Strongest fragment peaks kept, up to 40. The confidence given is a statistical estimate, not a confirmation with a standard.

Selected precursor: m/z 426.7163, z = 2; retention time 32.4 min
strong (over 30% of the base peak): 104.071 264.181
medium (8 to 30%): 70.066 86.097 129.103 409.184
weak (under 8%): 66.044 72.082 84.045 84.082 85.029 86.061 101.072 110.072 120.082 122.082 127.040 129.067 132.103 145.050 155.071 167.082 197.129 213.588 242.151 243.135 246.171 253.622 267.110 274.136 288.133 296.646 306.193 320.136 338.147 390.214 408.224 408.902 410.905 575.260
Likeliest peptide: HEAAPSQL - near certain, 99%
Mods: none
Explained intensity: 28%
Bond coverage: 5 of 7
From protein: Uncharacterized protein C1orf198 (C1orf198, Q9H425)
Location: 276-283
Protein's organism: Homo sapiens
Residues the ladder does not order: H1-E2, S6-Q7
Peak assignments: 132.10 -> y1; 267.11 -> b2; 338.15 -> b3; 409.18 -> b4; 253.62 -> b5 2+; 242.15 -> y2-H2O; 243.14 -> y2-NH3; 320.14 -> b3-H2O; 575.26 -> b6-H2O; 288.13 -> b6-H2O 2+; 70.07 -> immonium P; 84.05 -> immonium E-H2O; 86.10 -> immonium L/I; 101.07 -> immonium Q; 110.07 -> immonium H

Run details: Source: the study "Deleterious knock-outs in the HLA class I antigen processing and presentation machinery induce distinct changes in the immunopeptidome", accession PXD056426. Biological source: Homo sapiens. Experimental condition: strain: HAP1; material: cultured cells; extract: HLA class I immunopeptides (W6/32 immunoprecipitation). Sample preparation did not include digestion with a protease. Spectra from Q Exactive HF, fragmentation method HCD.